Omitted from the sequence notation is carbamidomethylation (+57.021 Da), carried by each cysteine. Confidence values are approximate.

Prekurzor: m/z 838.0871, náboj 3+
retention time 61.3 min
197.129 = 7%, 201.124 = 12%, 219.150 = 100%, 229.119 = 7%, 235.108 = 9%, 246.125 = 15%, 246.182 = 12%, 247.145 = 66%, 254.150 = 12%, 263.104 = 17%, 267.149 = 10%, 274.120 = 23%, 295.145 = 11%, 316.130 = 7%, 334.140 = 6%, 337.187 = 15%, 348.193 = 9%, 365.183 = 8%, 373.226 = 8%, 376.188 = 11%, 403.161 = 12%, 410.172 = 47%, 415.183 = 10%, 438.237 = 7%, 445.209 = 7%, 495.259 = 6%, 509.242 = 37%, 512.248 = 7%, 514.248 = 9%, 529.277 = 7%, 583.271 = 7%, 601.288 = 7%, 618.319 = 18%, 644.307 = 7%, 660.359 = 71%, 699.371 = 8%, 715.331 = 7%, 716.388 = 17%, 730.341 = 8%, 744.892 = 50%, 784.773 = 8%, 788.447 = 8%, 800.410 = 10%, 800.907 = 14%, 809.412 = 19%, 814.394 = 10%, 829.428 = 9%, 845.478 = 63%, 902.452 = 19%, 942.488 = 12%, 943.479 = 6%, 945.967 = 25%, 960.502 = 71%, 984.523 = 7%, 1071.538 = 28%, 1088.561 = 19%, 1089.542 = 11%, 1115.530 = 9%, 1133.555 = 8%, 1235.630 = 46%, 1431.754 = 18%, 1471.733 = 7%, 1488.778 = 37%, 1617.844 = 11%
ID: VFFDISWEGPVFQN[Deamidated]GKPTSEVK (confidence 99%)
Chemical formula: C118H170N26O35
Monoisotopic mass: 2511.2322 Da
Error: +2.9 ppm
Intensity explained: 83%
Bonds covered: 14 of 21
Observed mass: 2511.239 Da
Marked peaks:
ion	m/z
y2+	246.182
y6+	660.359
y7+	788.447
y8+	845.478
y9+	960.502
y10+	1088.561
y11+	1235.630
y11++	618.319
y13+	1431.754
y14+	1488.778
y14++	744.892
y15++	809.412
y16++	902.452
y17++	945.967
y20++	1133.555
b2+	247.145
b4+	509.242
y9-H2O+	942.488
y9-NH3+	943.479
y10-NH3+	1071.538
y15-H2O++	800.410
a2+	219.150
int PV	197.129
int IS	201.124
int DI	229.119
int FD-CO	235.108
int SW-CO	246.125
int GPV	254.150
int FD	263.104
int FF-CO	267.149
int SW	274.120
int FF	295.145
int WE	316.130
int FDI	376.188
int SWE	403.161
int FFD	410.172
int PTSE	415.183
int PTSEV	514.248
int PVFQN[Deamidated]G	644.307
y15-H2O++ 13C	800.907

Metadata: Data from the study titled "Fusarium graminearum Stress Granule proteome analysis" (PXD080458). The sample material stems from Fusarium graminearum. The sample: extract: stress granule-enriched fraction. Enzyme used for proteolysis: trypsin. Instrument for these spectra: Q Exactive.